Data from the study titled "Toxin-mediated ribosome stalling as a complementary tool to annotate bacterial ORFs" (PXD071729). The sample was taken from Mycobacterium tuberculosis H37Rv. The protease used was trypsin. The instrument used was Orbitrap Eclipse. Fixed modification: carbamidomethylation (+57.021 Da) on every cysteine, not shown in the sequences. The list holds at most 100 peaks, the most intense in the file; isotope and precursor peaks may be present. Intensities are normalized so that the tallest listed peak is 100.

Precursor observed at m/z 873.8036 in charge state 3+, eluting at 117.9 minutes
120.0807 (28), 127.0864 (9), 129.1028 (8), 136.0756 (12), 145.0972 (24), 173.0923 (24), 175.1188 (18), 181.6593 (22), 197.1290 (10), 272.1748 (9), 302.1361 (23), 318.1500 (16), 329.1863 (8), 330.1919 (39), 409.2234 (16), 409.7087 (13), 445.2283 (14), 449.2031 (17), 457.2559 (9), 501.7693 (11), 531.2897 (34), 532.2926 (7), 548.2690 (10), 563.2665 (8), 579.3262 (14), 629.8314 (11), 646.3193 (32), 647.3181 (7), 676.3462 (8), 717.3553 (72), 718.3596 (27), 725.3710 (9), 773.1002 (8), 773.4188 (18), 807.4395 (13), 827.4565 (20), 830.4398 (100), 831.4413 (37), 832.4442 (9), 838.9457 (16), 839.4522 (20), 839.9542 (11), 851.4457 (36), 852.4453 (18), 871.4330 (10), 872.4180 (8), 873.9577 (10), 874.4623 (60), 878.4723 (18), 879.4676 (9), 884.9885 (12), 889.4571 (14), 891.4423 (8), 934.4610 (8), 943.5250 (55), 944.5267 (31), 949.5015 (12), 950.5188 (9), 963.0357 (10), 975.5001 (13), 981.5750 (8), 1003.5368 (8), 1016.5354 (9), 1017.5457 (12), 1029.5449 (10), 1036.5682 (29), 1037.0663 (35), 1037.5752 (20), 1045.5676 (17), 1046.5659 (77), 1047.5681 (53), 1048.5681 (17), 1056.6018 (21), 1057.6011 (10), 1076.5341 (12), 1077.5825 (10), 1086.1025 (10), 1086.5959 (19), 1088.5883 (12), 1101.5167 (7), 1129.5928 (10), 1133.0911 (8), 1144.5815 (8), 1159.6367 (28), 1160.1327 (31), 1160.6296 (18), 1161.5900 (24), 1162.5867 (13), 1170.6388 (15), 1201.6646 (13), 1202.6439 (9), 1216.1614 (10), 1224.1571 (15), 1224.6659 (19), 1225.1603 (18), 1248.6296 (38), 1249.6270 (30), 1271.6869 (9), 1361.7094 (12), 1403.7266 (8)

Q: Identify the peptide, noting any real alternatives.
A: TAEFVFRPGPVFTNLLLADEINR
Confidence: 99%

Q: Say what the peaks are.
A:
* 830.4398 = y7
* 717.3553 = y6
* 943.5250 = y8
* 831.4413 = y7 M+1
* 851.4457 = b7
* 1037.0663 = y18(2+) M+1
* 531.2897 = y4
* 646.3193 = y5
* 1160.1327 = y20(2+) M+1
* 944.5267 = y8 M+1
* 1036.5682 = y18(2+)
* 120.0807 = Imm-F
* 1159.6367 = y20(2+)
* 718.3596 = y6 M+1
* 173.0923 = b2
* 145.0972 = a2
* 302.1361 = b3
* 1056.6018 = y9
* 1037.5752 = y18(2+) M+2
* 839.4522 = b15(2+) M+1
* 827.4565 = y15-18(2+)
* 1086.5959 = y19(2+) M+1
* 1224.6659 = y21(2+) M+1
* 1225.1603 = y21(2+) M+2
* 852.4453 = b7 M+1
* 1160.6296 = y20(2+) M+2
* 175.1188 = y1
* 449.2031 = b4
* 838.9457 = b15(2+)
* 1224.1571 = y21(2+)
* 1170.6388 = y10
* 884.9885 = y16(2+)
* 839.9542 = b15(2+) M+2
* 1086.1025 = y19(2+)
* 1077.5825 = y19-17(2+)
* 548.2690 = b5
* 197.1290 = int. PV
* 1057.6011 = y9 M+1
* 963.0357 = y17(2+)
* 832.4442 = y7 M+2
* 725.3710 = b13(2+)
* 1271.6869 = y11
* 647.3181 = y5 M+1
* 532.2926 = y4 M+1

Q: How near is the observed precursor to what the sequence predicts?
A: +1.3 ppm, based on a calculated m/z of 873.8025.

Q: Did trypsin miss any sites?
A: It has none.

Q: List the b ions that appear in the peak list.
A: b2, b3, b4, b5, b7, b13 and b15.

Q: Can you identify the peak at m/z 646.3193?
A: m/z 646.3193 is labelled y5, which refers to the last 5 residues (DEINR), charge 1+.